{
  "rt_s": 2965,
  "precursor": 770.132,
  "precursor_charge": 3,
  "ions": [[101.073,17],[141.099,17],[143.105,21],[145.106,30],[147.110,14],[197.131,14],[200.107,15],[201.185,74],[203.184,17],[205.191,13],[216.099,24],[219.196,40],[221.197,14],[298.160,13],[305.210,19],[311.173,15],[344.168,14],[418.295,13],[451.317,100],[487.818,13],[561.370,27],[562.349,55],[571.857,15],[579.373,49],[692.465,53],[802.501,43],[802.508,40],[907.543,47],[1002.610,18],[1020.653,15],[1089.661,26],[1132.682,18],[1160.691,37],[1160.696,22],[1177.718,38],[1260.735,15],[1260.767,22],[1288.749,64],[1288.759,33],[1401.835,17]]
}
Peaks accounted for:
- 451.317: y1
- 579.373: y2
- 692.465: y3
- 907.543: y5
- 1020.653: y6
- 418.295: b1
- 802.508: b4
- 1002.610: b6
- 1089.661: b7
- 1160.696: b8
- 1288.749: b9
- 1401.835: b10
- 562.349: y2-NH3
- 571.857: b8-H2O++
- 216.099: int(SQ)
- 305.210: tag ion
Peptide candidates:
1. (+304.21)-IRIDSLSAQLSQLQK(+304.21) | very high, 99%
Mods: an iTRAQ 8-plex tag on the N-terminus and an iTRAQ 8-plex tag on K15 | Chemical formula: C87[13C]14H178N28[15N]2O30 | Calculated monoisotopic mass: 2307.3736 Da | Backbone bonds with an ion: 10 of 14 | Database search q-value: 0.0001 | Protein: Prelamin-A/C (LMNA, P02545) | Measured neutral mass: 2307.374 Da | Residues the ladder does not order: R2-D4, S5-L6, S11-Q12

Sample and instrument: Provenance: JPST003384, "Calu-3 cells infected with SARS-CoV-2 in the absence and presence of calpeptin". Taxon: Homo sapiens. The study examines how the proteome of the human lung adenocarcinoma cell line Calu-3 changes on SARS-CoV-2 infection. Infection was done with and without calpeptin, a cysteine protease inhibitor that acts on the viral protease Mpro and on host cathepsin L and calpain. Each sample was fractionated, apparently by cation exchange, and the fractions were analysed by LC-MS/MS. Sample conditions: strain: Calu-3; material: cells. Proteins were subjected to digestion with trypsin. The instrument in this experiment was TripleTOF 5600.